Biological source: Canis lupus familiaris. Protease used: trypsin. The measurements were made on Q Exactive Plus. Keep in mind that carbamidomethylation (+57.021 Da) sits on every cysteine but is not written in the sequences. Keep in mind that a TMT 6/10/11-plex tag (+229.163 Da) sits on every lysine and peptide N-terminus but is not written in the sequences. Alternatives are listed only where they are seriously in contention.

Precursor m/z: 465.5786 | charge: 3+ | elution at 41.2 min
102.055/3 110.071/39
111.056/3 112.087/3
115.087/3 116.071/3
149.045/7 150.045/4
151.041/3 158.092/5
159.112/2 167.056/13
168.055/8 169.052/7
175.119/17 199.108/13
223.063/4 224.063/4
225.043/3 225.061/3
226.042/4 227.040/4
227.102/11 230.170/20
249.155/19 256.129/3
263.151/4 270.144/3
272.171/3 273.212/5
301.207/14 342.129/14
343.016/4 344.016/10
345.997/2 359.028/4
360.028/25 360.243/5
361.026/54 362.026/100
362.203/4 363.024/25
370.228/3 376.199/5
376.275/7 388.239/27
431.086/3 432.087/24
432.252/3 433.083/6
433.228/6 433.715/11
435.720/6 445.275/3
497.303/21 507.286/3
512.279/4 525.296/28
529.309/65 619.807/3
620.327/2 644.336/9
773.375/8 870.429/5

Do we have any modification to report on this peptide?
No, nothing to report.

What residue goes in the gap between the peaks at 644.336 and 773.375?
They sit 129.039 apart, and that matches glutamate (E) (residue mass 129.043).

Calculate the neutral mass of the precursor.
1393.714 Da, which is the difference m/z − 1.00728 multiplied by 3.

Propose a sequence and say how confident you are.
- ASHPEDPASVR: secure

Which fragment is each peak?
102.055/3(imm. E) 110.071/39(imm. H)
111.056/3(unassigned) 112.087/3(imm. R-NH3)
115.087/3(unassigned) 116.071/3(unassigned)
149.045/7(unassigned) 150.045/4(unassigned)
151.041/3(unassigned) 158.092/5(y(1)-NH3)
159.112/2(unassigned) 167.056/13(unassigned)
168.055/8(unassigned) 169.052/7(unassigned)
175.119/17(y(1)) 199.108/13(unassigned)
223.063/4(unassigned) 224.063/4(unassigned)
225.043/3(unassigned) 225.061/3(unassigned)
226.042/4(unassigned) 227.040/4(unassigned)
227.102/11(unassigned) 230.170/20(whole tag)
249.155/19(unassigned) 256.129/3(internal-PAS)
263.151/4(b(3)²⁺) 270.144/3(unassigned)
272.171/3(unassigned) 273.212/5(a(1))
301.207/14(b(1)) 342.129/14(internal-PED)
343.016/4(unassigned) 344.016/10(unassigned)
345.997/2(unassigned) 359.028/4(unassigned)
360.028/25(unassigned) 360.243/5(a(2))
361.026/54(unassigned) 362.026/100(unassigned)
362.203/4(unassigned) 363.024/25(unassigned)
370.228/3(b(2)-H2O) 376.199/5(b(5)²⁺)
376.275/7(unassigned) 388.239/27(b(2))
431.086/3(unassigned) 432.087/24(unassigned)
432.252/3(y(4)) 433.083/6(unassigned)
433.228/6(unassigned) 433.715/11(b(6)²⁺)
435.720/6(y(8)²⁺) 445.275/3(unassigned)
497.303/21(a(3)) 507.286/3(b(3)-H2O)
512.279/4(y(5)-NH3) 525.296/28(b(3))
529.309/65(y(5)) 619.807/3(unassigned)
620.327/2(unassigned) 644.336/9(y(6))
773.375/8(y(7)) 870.429/5(y(8))